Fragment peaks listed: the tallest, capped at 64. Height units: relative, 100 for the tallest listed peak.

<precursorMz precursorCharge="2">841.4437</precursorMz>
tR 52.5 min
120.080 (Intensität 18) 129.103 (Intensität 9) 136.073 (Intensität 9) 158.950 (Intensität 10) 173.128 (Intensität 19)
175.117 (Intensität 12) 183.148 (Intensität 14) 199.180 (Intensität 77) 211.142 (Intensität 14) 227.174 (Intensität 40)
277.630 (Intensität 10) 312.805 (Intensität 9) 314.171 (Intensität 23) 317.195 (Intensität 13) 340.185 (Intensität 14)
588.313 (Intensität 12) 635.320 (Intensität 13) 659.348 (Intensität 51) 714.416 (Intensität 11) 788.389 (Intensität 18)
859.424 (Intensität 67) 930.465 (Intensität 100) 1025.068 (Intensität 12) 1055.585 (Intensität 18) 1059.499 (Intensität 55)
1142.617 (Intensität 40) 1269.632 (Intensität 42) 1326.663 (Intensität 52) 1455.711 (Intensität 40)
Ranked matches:
- LLEGPLEAAEAAAEAAR, probability 0.99
Modifications: none | Elemental formula: C72H120N20O26 | Calculated monoisotopic mass: 1680.8683 Da | Error: +2.7 ppm | Explained intensity: 80% | Protein's organism: Toxoplasma gondii
Marked peaks:
y(1) 175.12
int(PL-CO) 183.15
a(2) 199.18
int(PL) 211.14
b(2) 227.17
int(LEA) 314.17
y(3) 317.20
int(PLE) 340.19
y(6) 588.31
y(13)^2 635.32
y(7) 659.35
y(8) 788.39
y(9) 859.42
y(10) 930.47
y(11) 1059.50
y(13) 1269.63
y(14) 1326.66
y(15) 1455.71

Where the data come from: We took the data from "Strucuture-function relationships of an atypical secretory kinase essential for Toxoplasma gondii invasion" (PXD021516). Species of origin: Toxoplasma gondii GT1. The digest was prepared with trypsin. Mass spectrometer: Q Exactive Plus.